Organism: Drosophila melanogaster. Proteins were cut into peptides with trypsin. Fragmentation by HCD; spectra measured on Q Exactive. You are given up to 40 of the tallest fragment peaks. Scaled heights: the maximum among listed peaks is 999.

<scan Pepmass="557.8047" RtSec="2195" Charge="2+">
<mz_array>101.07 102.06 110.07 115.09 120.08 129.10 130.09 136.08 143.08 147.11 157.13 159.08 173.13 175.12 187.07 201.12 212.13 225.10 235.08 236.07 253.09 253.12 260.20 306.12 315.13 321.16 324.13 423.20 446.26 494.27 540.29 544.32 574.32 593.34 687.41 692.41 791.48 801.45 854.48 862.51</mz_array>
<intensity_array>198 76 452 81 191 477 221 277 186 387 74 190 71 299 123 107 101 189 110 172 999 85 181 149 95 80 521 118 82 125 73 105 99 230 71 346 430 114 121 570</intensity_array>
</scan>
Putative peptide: DHAVVVGVYR - high, 99%
Modifications: none; Elemental formula: C50H79N15O14; Precursor mass error: +1.6 ppm; Share of listed intensity explained: 57%; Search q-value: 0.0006; Protein: rRNA 2'-O-methyltransferase fibrillarin (Fib, Q9W1V3); Location: 330-339; Taxon: Drosophila melanogaster; Neutral mass: 1113.595 Da; Order not shown by the fragments: D1-H2, G7-Y9
Identified fragments:
110.07 → immonium H
136.08 → immonium Y
175.12 → y1
225.10 → a2
235.08 → b2-H2O
253.09 → b2
306.12 → b3-H2O
321.16 → y2-NH3
324.13 → b3
423.20 → b4
494.27 → y4
593.34 → y5
692.41 → y6
791.48 → y7
862.51 → y8